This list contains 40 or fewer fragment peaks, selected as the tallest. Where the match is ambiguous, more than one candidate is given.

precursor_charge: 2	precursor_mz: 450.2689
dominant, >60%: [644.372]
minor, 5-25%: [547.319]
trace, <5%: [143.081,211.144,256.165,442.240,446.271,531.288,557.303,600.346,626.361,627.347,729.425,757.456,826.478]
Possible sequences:
1. AAIPTSRAL - 0.99
Modifications: none
Formula: C39H70N12O12
Calculated mass: 898.5236 Da
Precursor error: -0.4 ppm
Share of listed intensity explained: 92%
Bonds covered: 4 of 8
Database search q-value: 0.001
Protein match: Uncharacterized protein encoded by LINC01551 (LINC01551, Q86U37)
Position in protein: 10-18
Identified fragments: 644.372: y6, 547.319: y5, 446.271: y4, 626.361: y6-H2O, 757.456: y7, 143.081: b2, 627.347: y6-NH3, 211.144: int. IP, 442.240: int. PTSR, 256.165: b3

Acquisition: The sample was prepared from Homo sapiens. Experimental condition: strain: CD4.221 HLA-C*03:03 transfectant; material: B cell line cells; treatment: HIV-1 NL4-3 infection; extract: HLA class I-bound peptides (W6/32 immunoprecipitation). The peptides under study were measured in the absence of a protease digestion step. Acquired on Orbitrap Fusion Lumos.